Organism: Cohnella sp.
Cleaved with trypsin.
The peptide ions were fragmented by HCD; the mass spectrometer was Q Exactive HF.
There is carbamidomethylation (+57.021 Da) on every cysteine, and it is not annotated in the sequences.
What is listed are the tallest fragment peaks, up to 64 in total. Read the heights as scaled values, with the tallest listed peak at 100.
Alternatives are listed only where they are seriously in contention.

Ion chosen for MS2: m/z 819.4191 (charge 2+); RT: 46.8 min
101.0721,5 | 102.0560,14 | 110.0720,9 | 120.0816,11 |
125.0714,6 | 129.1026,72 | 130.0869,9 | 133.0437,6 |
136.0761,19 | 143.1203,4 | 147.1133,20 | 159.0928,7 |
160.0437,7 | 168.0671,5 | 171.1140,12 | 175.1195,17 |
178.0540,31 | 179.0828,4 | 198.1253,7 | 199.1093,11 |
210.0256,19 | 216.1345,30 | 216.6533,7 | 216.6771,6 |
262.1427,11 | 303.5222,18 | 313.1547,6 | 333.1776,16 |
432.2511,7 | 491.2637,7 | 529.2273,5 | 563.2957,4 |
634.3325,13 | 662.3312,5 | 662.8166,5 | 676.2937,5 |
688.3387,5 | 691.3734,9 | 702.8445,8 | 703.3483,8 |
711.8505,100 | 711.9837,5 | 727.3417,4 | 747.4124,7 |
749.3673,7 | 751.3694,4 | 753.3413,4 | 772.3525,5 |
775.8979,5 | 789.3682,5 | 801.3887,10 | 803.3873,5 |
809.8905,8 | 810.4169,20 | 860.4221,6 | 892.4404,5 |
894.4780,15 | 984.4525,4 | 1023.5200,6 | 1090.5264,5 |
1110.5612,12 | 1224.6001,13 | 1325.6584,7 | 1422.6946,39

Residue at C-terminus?
Lysine, written K.

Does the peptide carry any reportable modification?
Modifications to report: none.

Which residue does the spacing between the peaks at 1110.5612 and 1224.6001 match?
For a gap of 114.0389, the match is asparagine (N), with residue mass 114.0429.

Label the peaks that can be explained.
y13²⁺ 711.85, y1-H2O 129.10, y13 1422.69, b2 216.13, p-H2O²⁺ 810.42, y1 147.11, y3 333.18, y8 894.48, immonium E 102.06, y11 1224.60, y6 634.33, VA internal 171.11, y10 1110.56, immonium F 120.08, y2 262.14, b2-NH3 199.11, y1-NH3 130.09, y13-NH3²⁺ 703.35, y13-H2O²⁺ 702.84, y12 1325.66, y7 747.41, y4 432.25, b2-H2O 198.13, y9 1023.52, PTN internal 313.15, y14²⁺ 775.90, PTNSEF internal 676.29, PTNSE internal 529.23, VA-CO internal 143.12, y5 563.30

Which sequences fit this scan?
SKPTNSEFIAMVADK
Estimated confidence: very high
Runners-up: none in contention

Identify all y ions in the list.
y1, y2, y3, y4, y5, y6, y7, y8, y9, y10, y11, y12, y13 and y14.